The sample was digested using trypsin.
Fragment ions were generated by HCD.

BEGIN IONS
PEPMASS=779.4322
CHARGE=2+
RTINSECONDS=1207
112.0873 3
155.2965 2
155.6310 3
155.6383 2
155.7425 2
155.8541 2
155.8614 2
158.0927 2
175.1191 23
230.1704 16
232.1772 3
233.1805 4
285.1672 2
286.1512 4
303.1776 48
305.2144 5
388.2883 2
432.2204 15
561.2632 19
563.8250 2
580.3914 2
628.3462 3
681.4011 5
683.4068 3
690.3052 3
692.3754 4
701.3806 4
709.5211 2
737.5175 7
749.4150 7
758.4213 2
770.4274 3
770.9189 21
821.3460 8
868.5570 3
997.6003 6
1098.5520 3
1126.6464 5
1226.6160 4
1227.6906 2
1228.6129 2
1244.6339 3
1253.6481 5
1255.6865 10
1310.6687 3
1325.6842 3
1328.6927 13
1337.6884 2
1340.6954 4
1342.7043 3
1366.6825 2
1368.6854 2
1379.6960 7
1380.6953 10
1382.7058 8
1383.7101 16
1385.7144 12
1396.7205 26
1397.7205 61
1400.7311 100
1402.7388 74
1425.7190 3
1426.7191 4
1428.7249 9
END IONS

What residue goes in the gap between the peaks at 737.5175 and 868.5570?
The difference is 131.0395, which corresponds to methionine (M), residue mass 131.0405.

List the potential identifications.
[TMTpro]-K[TMTpro]MEEEQR
Probability correct: 0.99

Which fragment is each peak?
112.0873 immonium R-NH3; 158.0927 y1-NH3; 175.1191 y1; 285.1672 y2-H2O; 286.1512 y2-NH3; 303.1776 y2; 305.2144 cleaved tag; 432.2204 y3; 561.2632 y4; 563.8250 b4²⁺; 628.3462 b5²⁺; 690.3052 y5; 692.3754 b6²⁺; 709.5211 a1; 737.5175 b1; 770.4274 p-H2O²⁺; 770.9189 p-NH3²⁺; 821.3460 y6; 868.5570 b2; 997.6003 b3; 1126.6464 b4; 1227.6906 a5; 1255.6865 b5

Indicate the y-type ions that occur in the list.
y1, y2, y3, y4, y5 and y6.

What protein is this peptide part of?
Telomerase RNA component interacting RNase (TRIR, Q9BQ61, Homo sapiens), residues 72 to 78.

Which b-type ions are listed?
b1, b2, b3, b4, b5 and b6.

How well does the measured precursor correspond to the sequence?
m/z (calc) = 779.4312; error = +1.3 ppm.